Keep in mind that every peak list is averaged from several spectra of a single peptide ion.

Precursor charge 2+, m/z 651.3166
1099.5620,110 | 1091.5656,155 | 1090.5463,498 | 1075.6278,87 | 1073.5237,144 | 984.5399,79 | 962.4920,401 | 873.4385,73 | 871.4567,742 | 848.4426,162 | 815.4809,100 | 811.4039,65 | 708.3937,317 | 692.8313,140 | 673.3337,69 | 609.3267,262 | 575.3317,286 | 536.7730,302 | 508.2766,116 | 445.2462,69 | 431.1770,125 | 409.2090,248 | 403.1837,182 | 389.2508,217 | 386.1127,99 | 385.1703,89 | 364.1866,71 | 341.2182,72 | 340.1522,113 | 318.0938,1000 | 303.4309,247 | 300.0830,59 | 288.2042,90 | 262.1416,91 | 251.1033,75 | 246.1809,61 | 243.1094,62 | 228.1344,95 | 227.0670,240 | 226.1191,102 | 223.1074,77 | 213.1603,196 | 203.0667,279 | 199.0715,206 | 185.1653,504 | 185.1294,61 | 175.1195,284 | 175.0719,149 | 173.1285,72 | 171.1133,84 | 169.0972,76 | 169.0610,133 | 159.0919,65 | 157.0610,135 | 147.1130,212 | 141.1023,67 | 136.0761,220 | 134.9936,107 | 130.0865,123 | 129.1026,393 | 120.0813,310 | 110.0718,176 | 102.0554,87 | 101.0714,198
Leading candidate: SDDIYVTVFDK
Estimated probability: 0.99
Other possibilities: none found
Calculated monoisotopic mass: 1300.6187 Da
Interpreted peaks: imm F (120.0813); y1-H2O (129.1026); y1-NH3 (130.0865); imm Y (136.0761); y1 (147.1130); a2 (175.0719); b2 (203.0667); y2 (262.1416); b3-H2O (300.0830); b3 (318.0938); int(YVT) (364.1866); a4 (403.1837); y3 (409.2090); b4 (431.1770); y4 (508.2766); y5 (609.3267); y6 (708.3937); y7 (871.4567); y8 (984.5399); y9 (1099.5620)

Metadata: This one is from Escherichia coli. The method of fragmentation was HCD.